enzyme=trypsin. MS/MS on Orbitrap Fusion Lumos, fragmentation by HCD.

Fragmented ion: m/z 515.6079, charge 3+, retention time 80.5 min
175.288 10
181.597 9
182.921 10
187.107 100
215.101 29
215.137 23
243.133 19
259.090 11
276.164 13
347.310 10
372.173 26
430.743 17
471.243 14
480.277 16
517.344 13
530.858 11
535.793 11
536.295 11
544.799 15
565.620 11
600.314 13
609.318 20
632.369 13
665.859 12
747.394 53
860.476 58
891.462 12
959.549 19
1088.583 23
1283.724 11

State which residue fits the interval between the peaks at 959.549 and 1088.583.
The interval measures 129.034 and matches glutamate (E), residue mass 129.043.

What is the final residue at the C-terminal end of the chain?
Arginine, symbol R.

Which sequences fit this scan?
DVLEEVIDDLKTR
Match probability: 0.99

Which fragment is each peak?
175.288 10 ?
181.597 9 ?
182.921 10 ?
187.107 100 a2
215.101 29 b2
215.137 23 internal-LE-28
243.133 19 internal-LE
259.090 11 internal-EE
276.164 13 y2
347.310 10 ?
372.173 26 internal-LEE
430.743 17 y7^2
471.243 14 internal-VLEE
480.277 16 y8^2
517.344 13 y4
530.858 11 ?
535.793 11 y9-18^2
536.295 11 y9-18^2 isotope
544.799 15 y9^2
565.620 11 ?
600.314 13 y10-18^2
609.318 20 y10^2
632.369 13 y5
665.859 12 y11^2
747.394 53 y6
860.476 58 y7
891.462 12 ?
959.549 19 y8
1088.583 23 y9
1283.724 11 ?

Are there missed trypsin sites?
Yes: after K11 (1 in all).

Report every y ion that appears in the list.
y2, y4, y5, y6, y7, y8, y9, y10 and y11.